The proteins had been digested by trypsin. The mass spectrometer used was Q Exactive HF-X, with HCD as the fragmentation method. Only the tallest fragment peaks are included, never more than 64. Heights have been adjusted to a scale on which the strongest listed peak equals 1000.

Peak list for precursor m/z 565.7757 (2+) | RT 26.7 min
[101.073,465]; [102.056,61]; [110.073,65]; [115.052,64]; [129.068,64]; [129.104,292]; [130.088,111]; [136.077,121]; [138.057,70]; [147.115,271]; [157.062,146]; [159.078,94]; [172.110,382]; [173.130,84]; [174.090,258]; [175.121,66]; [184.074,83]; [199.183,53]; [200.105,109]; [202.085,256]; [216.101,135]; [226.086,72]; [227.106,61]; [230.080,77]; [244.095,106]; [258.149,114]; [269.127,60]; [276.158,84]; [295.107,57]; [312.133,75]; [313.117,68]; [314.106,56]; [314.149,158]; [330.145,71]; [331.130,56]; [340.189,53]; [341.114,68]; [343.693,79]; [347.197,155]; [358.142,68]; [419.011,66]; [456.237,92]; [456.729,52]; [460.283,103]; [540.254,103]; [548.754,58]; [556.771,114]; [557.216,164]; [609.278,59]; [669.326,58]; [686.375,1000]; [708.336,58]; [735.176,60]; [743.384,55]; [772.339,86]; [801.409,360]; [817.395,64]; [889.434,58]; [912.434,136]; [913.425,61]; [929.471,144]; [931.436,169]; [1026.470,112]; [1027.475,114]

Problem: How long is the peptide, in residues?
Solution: 10 residues long.

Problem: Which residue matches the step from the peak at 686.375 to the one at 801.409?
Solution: A difference of 115.034 is observed; it matches aspartate (D), residue mass 115.027.

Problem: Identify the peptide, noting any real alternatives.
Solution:
  NSQDPELAEK	secure, 99%

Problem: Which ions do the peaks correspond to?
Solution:
m/z 147.12: y1
m/z 276.16: y2
m/z 347.20: y3
m/z 460.28: y4
m/z 686.38: y6
m/z 343.69: y6 2+
m/z 801.41: y7
m/z 929.47: y8
m/z 202.09: b2
m/z 330.15: b3
m/z 129.10: y1-H2O
m/z 130.09: y1-NH3
m/z 258.15: y2-H2O
m/z 912.43: y8-NH3
m/z 456.24: y8-H2O 2+
m/z 456.73: y8-NH3 2+
m/z 184.07: b2-H2O
m/z 312.13: b3-H2O
m/z 313.12: b3-NH3
m/z 174.09: a2
m/z 556.77: prec-H2O 2+
m/z 216.10: internal SQ
m/z 227.11: internal PE
m/z 244.10: internal QD
m/z 331.13: internal SQD
m/z 340.19: internal PEL
m/z 101.07: Q immonium
m/z 102.06: E immonium

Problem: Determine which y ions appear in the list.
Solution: y1, y2, y3, y4, y6, y7 and y8.

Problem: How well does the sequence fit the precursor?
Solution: Referenced to the computed m/z of 565.7698, the error is +10.4 ppm.

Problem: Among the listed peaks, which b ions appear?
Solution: b2 and b3.

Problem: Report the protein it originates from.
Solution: Peptide deformylase (def, A0AAW8RAZ5, Carnobacterium divergens), residues 43 to 52.